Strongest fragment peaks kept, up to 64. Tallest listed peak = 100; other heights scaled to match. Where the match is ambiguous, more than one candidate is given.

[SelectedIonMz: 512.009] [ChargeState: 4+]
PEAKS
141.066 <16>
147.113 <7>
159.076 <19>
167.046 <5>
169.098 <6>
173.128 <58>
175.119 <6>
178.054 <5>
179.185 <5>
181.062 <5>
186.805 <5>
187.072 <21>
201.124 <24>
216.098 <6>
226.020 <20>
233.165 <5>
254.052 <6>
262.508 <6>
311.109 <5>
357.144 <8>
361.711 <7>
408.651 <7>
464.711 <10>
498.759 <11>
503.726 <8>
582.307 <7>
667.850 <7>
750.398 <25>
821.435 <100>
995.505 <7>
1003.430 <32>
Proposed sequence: GENPGEKPAAVSSAESSKTAK [highly likely, 90%]
Modified residues: none
Share of listed intensity explained: 47%
Backbone bonds with an ion: 6 of 20
From protein: Subtilase family protein (SAMN05444388_101751, A0A1M5H8U8)
Residues: 507-527
Taxon: Flavobacterium johnsoniae
Measured neutral mass: 2044.007 Da
Peak labels:
y1	147.113
a2	159.076
int. PA	169.098
b2	187.072
y2-NH3	201.124
y18+++	582.307
y7	750.398
y8	821.435
y10	995.505

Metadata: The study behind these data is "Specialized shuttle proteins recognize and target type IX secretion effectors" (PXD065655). Organism of origin: Flavobacterium johnsoniae. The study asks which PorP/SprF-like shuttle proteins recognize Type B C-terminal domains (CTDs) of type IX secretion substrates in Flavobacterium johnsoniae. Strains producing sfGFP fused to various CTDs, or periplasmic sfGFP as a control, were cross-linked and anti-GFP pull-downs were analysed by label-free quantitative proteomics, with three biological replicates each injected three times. Recorded for this sample: strain: CJ1827 (streptomycin-resistant derivative of ATCC 17061); material: cell lysate; medium: Casitone Yeast Extract (CYE); extract: anti-GFP co-immunoprecipitation after DSSO cross-linking. Proteins were cut into peptides with trypsin. These spectra were measured on Q Exactive Plus. Multiply charged fragments may be listed at their singly charged m/z, since the data were charge-deconvoluted.